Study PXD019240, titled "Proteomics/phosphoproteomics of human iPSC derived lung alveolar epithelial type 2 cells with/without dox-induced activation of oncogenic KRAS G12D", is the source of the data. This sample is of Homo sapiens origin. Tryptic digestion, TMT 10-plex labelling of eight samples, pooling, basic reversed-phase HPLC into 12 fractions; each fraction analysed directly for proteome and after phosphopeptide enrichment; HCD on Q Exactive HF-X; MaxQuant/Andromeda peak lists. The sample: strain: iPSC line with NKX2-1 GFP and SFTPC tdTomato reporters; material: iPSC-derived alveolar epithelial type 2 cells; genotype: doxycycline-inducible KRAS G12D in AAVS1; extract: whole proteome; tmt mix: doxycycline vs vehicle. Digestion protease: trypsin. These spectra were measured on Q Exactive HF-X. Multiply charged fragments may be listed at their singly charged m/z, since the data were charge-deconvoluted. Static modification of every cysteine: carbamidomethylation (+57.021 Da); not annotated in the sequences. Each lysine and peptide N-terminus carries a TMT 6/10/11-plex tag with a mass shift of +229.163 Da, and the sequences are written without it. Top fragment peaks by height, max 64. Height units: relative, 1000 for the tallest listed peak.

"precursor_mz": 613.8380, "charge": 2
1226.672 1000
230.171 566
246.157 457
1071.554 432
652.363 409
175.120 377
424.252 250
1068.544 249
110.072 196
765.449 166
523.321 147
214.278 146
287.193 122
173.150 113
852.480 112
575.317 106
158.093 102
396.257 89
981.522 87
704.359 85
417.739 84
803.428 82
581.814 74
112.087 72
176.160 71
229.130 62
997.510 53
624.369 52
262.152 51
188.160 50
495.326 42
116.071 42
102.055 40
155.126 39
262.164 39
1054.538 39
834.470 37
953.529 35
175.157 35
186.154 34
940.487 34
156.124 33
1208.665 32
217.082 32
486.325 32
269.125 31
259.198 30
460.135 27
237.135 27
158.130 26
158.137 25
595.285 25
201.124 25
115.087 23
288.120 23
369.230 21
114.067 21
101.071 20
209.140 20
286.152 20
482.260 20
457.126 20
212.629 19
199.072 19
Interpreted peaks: [(175.120, "y1 +R"), (246.157, "y2 +A"), (575.317, "y5 +LSE"), (704.359, "y6 +E"), (803.428, "y7 +V"), (940.487, "y8 +H"), (287.193, "b1 +G"), (424.252, "b2 +H"), (523.321, "b3 +V"), (652.363, "b4 +E"), (765.449, "b5 +L"), (852.480, "b6 +S"), (981.522, "b7 +E"), (158.093, "y1-NH3"), (229.130, "y2-NH3"), (834.470, "b6-H2O"), (417.739, "b6-H2O(2+)"), (482.260, "b7-H2O(2+)"), (259.198, "a1"), (396.257, "a2"), (495.326, "a3"), (624.369, "a4"), (953.529, "a7"), (1226.672, "precursor"), (199.072, "internal SE-H2O"), (201.124, "internal LS"), (209.140, "internal HV-CO"), (217.082, "internal SE"), (237.135, "internal HV"), (288.120, "internal SEA"), (102.055, "immonium E"), (110.072, "immonium H"), (112.087, "immonium R-NH3"), (230.171, "whole tag")]
Best hit: GHVELSEAR
ID confidence: very strong, 99%
Other contenders: none
Modified residues: only the fixed ones | Molecular formula: C49[13C]4H88N15[15N]O17 | Theoretical neutral mass: 1225.6618 Da | Precursor mass error: -0.3 ppm | Matched intensity: 73% | Measured neutral mass: 1225.661 Da | Order not shown by the fragments: none